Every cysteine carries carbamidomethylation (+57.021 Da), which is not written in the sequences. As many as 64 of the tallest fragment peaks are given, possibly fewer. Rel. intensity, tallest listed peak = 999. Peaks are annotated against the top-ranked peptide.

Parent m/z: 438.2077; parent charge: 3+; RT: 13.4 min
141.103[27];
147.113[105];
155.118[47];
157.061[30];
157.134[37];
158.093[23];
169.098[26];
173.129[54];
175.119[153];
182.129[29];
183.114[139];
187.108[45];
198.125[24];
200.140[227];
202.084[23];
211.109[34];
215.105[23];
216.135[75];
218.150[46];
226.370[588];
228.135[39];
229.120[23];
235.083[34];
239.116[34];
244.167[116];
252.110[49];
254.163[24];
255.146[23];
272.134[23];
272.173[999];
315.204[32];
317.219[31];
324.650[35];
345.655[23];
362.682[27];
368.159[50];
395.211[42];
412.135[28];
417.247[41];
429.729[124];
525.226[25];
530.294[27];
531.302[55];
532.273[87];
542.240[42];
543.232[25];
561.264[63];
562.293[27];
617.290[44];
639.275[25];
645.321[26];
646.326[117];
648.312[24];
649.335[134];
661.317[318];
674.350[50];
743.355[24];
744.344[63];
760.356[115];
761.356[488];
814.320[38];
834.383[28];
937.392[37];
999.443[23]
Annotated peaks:
y1 175.12
y2 272.17
y5 561.26
y6 674.35
y7 834.38
b2 228.14
b5 639.28
y1-NH3 158.09
y2-H2O 254.16
y2-NH3 255.15
y5-H2O++ 272.13
b2-NH3 211.11
a2 200.14
internal-LNHC 525.23
Putative peptide: NLNHCISSDPR
Confidence in the match: firm, 99%
Modifications: only the fixed ones
Chemical formula: C52H85N19O19S
Monoisotopic mass: 1311.5990 Da
Bonds covered: 6 of 10
Species: Homo sapiens
Neutral mass: 1311.601 Da
Residues whose order the peaks leave open: N1-L2, N3-H4, S7-D9

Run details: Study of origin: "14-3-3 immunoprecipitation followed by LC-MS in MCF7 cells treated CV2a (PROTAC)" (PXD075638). The sample was sourced from Homo sapiens. The study tests whether a molecular glue-based PROTAC (CV2a), linking a 14-3-3/ERα stabilizer to a VHL ligand, stabilizes the 14-3-3/ERα complex in cells. MCF7 cells were treated with vehicle (DMSO) or 10 µM CV2a for 6 or 24 h, and endogenous 14-3-3 was immunoprecipitated and its interactors were profiled by label-free LC-MS/MS. Protein digestion was performed with trypsin. Fragmentation by HCD; spectra measured on Orbitrap Exploris 480.